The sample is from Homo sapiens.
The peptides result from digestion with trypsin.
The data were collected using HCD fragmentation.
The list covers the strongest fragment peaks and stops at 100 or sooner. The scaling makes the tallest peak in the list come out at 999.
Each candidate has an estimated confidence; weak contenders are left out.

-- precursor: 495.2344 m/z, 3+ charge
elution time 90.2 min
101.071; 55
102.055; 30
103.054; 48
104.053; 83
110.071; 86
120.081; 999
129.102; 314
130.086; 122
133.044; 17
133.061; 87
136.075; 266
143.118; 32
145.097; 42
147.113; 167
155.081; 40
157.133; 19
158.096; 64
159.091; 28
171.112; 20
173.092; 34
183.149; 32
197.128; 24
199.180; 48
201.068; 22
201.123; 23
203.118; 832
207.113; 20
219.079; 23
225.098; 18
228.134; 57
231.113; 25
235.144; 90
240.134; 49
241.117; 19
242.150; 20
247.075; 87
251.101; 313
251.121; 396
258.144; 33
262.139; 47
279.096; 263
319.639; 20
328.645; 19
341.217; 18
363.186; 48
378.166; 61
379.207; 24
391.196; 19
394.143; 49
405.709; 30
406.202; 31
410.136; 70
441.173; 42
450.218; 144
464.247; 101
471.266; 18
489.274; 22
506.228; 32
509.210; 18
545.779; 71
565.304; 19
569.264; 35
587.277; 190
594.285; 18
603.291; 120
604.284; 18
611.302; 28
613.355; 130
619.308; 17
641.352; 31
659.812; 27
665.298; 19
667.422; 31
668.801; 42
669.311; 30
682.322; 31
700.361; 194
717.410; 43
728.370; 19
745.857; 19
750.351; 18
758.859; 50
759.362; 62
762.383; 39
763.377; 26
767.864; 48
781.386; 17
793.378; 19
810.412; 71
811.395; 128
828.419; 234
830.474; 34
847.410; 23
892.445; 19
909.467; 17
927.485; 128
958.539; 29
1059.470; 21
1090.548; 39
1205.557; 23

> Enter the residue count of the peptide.
A total of 12 residues.

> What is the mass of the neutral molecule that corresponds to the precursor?
1482.681 Da, i.e. (m/z − 1.00728) × 3.

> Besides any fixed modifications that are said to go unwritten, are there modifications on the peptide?
None to report.

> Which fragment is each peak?
ion	m/z
y1	147.113
y2	262.139
y3	363.186
y4	450.218
y5	587.277
y6	700.361
y7	828.419
y8	927.485
y8²⁺	464.247
y9	1090.548
y9²⁺	545.779
y10²⁺	603.291
b3	394.143
y1-H2O	129.102
y1-NH3	130.086
y3-H2O²⁺	173.092
y5-H2O	569.264
y7-H2O	810.412
y7-NH3	811.395
y7-H2O²⁺	405.709
y7-NH3²⁺	406.202
y8-H2O	909.467
y10-H2O²⁺	594.285
y11-H2O²⁺	659.812
a2	251.121
int(MD-CO)	219.079
int(HS)	225.098
int(VQ)	228.134
int(QL)	242.150
int(MD)	247.075
int(DY-CO)	251.101
int(DY)	279.096
int(VQL)	341.217
int(DYV)	378.166
int(QLH)	379.207
int(YVQ)	391.196
int(MDY)	410.136
int(HSTD)	441.173
Imm-Q	101.071
Imm-M	104.053
Imm-H	110.071
Imm-F	120.081
Imm-Y	136.075

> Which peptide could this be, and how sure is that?
- FMDYVQLHSTDK (0.99)

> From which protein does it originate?
SH3 and multiple ankyrin repeat domains protein 3 (SHANK3, Q9BYB0), residues 194 to 205.

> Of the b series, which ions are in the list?
b3.

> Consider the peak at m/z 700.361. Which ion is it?
The ion at m/z 700.361 is y6, corresponding to the last 6 residues (LHSTDK), charge 1+.

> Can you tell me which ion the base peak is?
The identity of the m/z 120.081 peak is Imm-F: the immonium ion of phenylalanine.